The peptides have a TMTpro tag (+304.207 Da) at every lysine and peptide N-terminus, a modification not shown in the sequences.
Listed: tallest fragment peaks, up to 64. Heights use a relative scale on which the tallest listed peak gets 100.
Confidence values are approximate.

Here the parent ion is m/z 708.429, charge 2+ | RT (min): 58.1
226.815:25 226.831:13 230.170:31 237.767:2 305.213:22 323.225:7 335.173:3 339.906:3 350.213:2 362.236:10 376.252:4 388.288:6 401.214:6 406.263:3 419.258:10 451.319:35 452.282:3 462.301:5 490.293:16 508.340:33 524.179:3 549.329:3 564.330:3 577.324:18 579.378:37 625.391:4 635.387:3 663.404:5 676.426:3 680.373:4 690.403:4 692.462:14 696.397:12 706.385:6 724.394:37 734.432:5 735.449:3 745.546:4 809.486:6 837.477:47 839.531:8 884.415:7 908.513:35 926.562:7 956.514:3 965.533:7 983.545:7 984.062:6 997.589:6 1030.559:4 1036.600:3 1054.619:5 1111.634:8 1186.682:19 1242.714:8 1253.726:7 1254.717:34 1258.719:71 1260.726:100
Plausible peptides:
1. GGASFIAGK (confident, 99%)
Modified residues: only the fixed ones; Calculated mass: 1414.8429 Da; Backbone bonds with an ion: 8 of 8; Order taken from the database: none
Fragment ions: 305.213 -> intact tag; 362.236 -> b1; 419.258 -> b2; 451.319 -> y1; 462.301 -> a3; 490.293 -> b3; 508.340 -> y2; 549.329 -> a4; 577.324 -> b4; 579.378 -> y3; 692.462 -> y4; 696.397 -> a5; 706.385 -> b5-H2O; 724.394 -> b5; 809.486 -> a6; 837.477 -> b6; 839.531 -> y5; 908.513 -> b7; 926.562 -> y6; 965.533 -> b8; 997.589 -> y7; 1036.600 -> y8-H2O; 1054.619 -> y8

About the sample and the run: The proteins underwent trypsin digestion. The experiment used Orbitrap Fusion Lumos as its mass spectrometer.